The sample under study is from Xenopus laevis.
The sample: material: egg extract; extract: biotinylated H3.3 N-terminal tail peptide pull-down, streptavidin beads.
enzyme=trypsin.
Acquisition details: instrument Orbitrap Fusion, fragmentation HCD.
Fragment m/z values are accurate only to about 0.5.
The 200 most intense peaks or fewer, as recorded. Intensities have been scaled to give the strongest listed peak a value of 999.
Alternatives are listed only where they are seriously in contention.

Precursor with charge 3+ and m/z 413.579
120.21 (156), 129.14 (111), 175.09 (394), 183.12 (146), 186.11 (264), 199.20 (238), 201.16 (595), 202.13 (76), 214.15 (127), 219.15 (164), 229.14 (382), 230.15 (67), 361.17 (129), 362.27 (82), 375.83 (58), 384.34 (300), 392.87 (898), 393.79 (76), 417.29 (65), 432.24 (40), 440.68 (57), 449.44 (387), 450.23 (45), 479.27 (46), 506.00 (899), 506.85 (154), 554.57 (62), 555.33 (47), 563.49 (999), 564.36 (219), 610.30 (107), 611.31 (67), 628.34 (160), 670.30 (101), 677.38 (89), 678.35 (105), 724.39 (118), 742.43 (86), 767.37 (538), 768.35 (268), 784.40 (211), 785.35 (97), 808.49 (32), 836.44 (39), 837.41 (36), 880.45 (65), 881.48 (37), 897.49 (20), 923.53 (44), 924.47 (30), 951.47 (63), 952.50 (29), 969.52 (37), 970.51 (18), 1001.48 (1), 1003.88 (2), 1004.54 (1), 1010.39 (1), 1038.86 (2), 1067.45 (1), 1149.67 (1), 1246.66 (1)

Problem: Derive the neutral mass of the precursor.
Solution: From (m/z − 1.00728) × 3 we get 1237.715 Da.

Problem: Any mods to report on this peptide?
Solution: None to report.

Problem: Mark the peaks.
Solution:
y1 175.09
a2 201.16
b2 229.14
y6++ 392.87
y3 417.29
y7++ 449.44
y8++ 506.00
y9++ 563.49
y5-NH3 670.30
y6 784.40
y6 M+1 785.35
y7-NH3 880.45
y7-NH3 M+1 881.48
y7 897.49

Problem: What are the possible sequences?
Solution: IDIIPNRLER (prob. 99%)

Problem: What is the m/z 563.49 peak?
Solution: m/z 563.49 = y9++; the last 9 residues (DIIPNRLER), charge 2+.

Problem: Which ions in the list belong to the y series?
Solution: y1, y3, y6, y7, y8 and y9.

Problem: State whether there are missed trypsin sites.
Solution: Cleavage did not occur after R7; the total is 1.

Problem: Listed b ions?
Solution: b2.